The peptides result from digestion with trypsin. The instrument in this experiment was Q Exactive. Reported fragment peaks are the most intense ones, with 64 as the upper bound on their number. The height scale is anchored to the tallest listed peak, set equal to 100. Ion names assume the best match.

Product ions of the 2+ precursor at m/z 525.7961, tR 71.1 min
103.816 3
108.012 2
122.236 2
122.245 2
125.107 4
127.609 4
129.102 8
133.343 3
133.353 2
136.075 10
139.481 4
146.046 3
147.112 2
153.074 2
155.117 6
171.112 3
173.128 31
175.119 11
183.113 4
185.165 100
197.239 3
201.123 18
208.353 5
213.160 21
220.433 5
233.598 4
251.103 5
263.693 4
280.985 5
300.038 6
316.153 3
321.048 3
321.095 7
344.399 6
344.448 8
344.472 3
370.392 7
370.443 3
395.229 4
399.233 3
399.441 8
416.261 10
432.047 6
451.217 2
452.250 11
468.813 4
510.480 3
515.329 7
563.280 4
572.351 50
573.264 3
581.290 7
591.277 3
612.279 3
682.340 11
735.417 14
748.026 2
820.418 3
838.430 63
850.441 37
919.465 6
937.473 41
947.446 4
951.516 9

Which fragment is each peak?
185.165: a2; 838.430: y8; 213.160: b2; 452.250: y4; 682.340: y6; 951.516: y9; 129.102: y1-18; 581.290: y5; 395.229: y3; 563.280: y5-18; 820.418: y8-18; 147.112: y1

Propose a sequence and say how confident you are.
VIGVTEGFTK (secure)

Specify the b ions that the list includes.
b2.

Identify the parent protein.
Large ribosomal subunit protein uL6 (rplF, P0AG57, Escherichia coli), residues 76 to 85.